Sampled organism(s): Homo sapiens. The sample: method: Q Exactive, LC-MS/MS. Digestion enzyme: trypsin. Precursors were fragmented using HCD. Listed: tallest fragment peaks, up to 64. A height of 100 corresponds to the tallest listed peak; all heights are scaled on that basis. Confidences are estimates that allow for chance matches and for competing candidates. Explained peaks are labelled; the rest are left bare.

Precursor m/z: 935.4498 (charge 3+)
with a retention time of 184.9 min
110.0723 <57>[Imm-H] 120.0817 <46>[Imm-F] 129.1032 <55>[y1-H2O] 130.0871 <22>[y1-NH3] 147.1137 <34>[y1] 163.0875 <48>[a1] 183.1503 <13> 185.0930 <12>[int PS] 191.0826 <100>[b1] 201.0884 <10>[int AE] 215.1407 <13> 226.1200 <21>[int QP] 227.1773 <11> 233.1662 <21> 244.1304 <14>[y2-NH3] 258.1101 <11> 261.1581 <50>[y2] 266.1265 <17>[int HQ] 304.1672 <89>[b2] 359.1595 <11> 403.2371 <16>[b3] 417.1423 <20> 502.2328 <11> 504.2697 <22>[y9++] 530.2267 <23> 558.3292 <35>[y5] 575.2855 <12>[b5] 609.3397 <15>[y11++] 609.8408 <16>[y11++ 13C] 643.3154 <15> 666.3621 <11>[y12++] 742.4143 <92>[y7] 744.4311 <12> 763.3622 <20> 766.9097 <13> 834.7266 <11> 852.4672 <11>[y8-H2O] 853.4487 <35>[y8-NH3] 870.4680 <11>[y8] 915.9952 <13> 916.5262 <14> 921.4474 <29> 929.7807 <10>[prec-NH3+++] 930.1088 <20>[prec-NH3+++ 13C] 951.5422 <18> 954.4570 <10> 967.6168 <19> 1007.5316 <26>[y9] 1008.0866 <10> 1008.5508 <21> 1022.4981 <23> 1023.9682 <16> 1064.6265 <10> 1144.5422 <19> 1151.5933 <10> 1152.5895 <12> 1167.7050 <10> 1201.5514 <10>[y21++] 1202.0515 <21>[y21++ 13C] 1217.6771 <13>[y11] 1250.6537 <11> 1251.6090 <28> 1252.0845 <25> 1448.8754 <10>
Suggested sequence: [+43.0058]-FIVDGWHEMDAENPLHQPSPSLNK
Estimated confidence: high
PTMs: carbamylation on the N-terminus
Chemical formula: C124H182N34O39S
Share of listed intensity explained: 65%
From protein: Hydroxyacyl-coenzyme A dehydrogenase, mitochondrial (HADH, Q16836)
Position in protein: 272-295
Taxon: Homo sapiens
Stretches of unproven order: D4-G5, W6-E12, P14-L15, P18-S19, P20-L22